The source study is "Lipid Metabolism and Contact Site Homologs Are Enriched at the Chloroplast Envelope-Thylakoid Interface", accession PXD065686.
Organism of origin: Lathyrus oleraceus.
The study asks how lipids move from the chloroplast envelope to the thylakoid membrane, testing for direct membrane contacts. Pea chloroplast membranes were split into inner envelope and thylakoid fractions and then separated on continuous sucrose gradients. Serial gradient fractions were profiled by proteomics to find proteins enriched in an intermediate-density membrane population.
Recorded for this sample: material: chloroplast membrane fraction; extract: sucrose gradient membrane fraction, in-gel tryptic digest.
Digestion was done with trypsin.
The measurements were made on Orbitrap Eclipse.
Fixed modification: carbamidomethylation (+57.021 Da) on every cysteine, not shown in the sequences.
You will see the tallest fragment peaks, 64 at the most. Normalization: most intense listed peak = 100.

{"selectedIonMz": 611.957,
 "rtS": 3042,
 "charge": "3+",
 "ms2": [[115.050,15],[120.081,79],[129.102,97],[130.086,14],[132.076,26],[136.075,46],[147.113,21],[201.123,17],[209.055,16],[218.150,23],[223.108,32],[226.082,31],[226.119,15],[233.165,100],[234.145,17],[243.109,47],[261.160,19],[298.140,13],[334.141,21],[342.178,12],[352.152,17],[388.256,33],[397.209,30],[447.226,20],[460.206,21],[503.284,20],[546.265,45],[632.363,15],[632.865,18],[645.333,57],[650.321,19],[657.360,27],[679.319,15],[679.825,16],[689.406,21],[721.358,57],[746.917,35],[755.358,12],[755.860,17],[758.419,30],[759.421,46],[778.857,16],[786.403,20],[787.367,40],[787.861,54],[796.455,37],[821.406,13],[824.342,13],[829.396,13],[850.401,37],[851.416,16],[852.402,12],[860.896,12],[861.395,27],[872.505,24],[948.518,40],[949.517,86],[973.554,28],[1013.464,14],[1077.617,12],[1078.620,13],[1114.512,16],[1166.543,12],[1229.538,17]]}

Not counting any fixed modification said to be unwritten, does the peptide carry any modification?
Yes, report oxidation on M11.

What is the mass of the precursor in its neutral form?
Neutral mass: 1832.849 Da; formula: (m/z − 1.00728) × 3.

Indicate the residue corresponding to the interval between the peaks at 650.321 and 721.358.
The peaks are 71.037 apart, matching alanine (A) with residue mass 71.037.

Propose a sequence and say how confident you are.
LFTDKDTYEAM(+15.99)DGLAK
Certainty: 0.99

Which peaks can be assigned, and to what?
immonium F	120.08
y1-H2O	129.10
y1-NH3	130.09
immonium Y	136.08
y1	147.11
y2-NH3	201.12
y2	218.15
a2	233.17
b2	261.16
y4	388.26
internal-TDKD	460.21
y5	503.28
y6	650.32
y7-CH4SO	657.36
y12 2+	679.32
y12 2+ 13C	679.83
y7	721.36
y8-CH4SO	786.40
b7	821.41
y8	850.40
y15 2+	860.90
y9	1013.46
y10	1114.51
b10-H2O	1166.54
y11	1229.54
Likely co-fragmented peptide: SYTLIVGANER, charge 2, m/z 611.83; its peaks: b3 352.15, y5 546.27, y6 645.33, y7 758.42